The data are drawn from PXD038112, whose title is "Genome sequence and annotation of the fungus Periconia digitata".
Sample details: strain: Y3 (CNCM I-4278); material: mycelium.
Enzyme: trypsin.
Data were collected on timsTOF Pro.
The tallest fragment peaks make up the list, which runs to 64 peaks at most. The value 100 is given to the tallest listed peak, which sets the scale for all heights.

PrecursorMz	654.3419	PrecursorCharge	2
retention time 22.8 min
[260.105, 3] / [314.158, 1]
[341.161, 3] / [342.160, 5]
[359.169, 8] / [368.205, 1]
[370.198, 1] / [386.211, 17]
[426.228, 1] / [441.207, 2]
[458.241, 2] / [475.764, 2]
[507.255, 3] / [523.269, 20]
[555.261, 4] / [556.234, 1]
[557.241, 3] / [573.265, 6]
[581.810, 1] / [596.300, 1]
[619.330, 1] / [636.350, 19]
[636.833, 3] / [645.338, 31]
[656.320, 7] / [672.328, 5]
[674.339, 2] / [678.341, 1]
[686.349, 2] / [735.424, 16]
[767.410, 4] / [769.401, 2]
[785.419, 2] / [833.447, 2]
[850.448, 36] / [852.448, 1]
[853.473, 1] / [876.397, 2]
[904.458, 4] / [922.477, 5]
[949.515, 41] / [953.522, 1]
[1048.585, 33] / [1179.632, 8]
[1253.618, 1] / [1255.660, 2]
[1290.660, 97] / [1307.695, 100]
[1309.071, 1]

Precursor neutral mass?
Applying (m/z − 1.00728) × 2 yields 1306.669 Da.

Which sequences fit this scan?
QMVVDVLHPNR (confidence 99%)

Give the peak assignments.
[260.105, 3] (b2) / [314.158, 1] (?)
[341.161, 3] (b3-H2O) / [342.160, 5] (?)
[359.169, 8] (b3) / [368.205, 1] (y3-H2O)
[370.198, 1] (?) / [386.211, 17] (y3)
[426.228, 1] (?) / [441.207, 2] (b4-NH3)
[458.241, 2] (b4) / [475.764, 2] (?)
[507.255, 3] (?) / [523.269, 20] (y4)
[555.261, 4] (b5-H2O) / [556.234, 1] (b5-NH3)
[557.241, 3] (?) / [573.265, 6] (b5)
[581.810, 1] (y10-NH3(2+)) / [596.300, 1] (?)
[619.330, 1] (y5-NH3) / [636.350, 19] (y5)
[636.833, 3] (?) / [645.338, 31] (parent-H2O(2+))
[656.320, 7] (?) / [672.328, 5] (b6)
[674.339, 2] (?) / [678.341, 1] (?)
[686.349, 2] (?) / [735.424, 16] (y6)
[767.410, 4] (b7-H2O) / [769.401, 2] (?)
[785.419, 2] (b7) / [833.447, 2] (?)
[850.448, 36] (y7) / [852.448, 1] (?)
[853.473, 1] (?) / [876.397, 2] (?)
[904.458, 4] (b8-H2O) / [922.477, 5] (b8)
[949.515, 41] (y8) / [953.522, 1] (?)
[1048.585, 33] (y9) / [1179.632, 8] (y10)
[1253.618, 1] (?) / [1255.660, 2] (?)
[1290.660, 97] (?) / [1307.695, 100] (?)
[1309.071, 1] (?)

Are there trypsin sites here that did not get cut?
Count: 0.

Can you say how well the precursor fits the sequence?
Since the calculated m/z is 654.3481, the error works out to -9.4 ppm.